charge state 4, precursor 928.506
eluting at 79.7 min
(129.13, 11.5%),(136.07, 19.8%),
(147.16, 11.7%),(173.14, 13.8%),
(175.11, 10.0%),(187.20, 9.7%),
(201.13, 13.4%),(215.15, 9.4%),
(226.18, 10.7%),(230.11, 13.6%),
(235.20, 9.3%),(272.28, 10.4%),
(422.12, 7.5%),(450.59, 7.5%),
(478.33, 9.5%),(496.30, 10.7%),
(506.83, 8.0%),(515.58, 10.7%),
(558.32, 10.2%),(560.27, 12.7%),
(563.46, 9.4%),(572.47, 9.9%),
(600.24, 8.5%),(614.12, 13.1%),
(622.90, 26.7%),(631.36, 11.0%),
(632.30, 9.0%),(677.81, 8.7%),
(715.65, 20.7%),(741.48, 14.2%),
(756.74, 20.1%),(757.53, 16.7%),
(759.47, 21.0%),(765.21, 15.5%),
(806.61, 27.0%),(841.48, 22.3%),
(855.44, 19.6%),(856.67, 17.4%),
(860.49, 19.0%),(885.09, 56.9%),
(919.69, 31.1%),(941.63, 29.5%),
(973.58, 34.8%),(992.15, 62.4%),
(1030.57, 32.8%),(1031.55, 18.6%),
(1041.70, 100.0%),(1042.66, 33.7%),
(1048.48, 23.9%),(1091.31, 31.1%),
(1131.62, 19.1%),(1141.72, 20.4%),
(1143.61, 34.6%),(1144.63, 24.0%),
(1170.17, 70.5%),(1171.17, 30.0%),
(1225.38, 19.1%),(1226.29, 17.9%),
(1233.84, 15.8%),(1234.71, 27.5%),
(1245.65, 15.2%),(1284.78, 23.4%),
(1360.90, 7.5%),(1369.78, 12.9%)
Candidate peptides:
* SLFK(ac)LQTLGLTQGTVVTISAEGEDEQKAVEHLVK, probability 80%
Measured neutral mass: 3709.995 Da
Fragment annotation: y1-H2O = 129.13; y1 = 147.16; a2 = 173.14; b2 = 201.13; y4 = 496.30; b10(2+) = 572.47; b11(2+) = 622.90; b5 = 631.36; b13(2+) = 715.65; b6-H2O or y13(2+) = 741.48; b6 = 759.47; y15(2+) = 841.48; b7 = 860.49; y16(2+) = 885.09; y17(2+) = 941.63; b8 = 973.58; y18(2+) = 992.15; b9 = 1030.57; b9 M+1 = 1031.55; y19(2+) = 1041.70; y20(2+) = 1091.31; y21(2+) = 1141.72; b10 = 1143.61; b10 M+1 = 1144.63; y22(2+) = 1170.17; y24(2+) = 1284.78; y26-H2O(2+) = 1360.90; y26(2+) = 1369.78

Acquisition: The digestion used trypsin. The fragmentation method was HCD, and the measurements were made on Orbitrap Fusion. Low-resolution MS/MS; allow 0.5 m/z on fragment masses.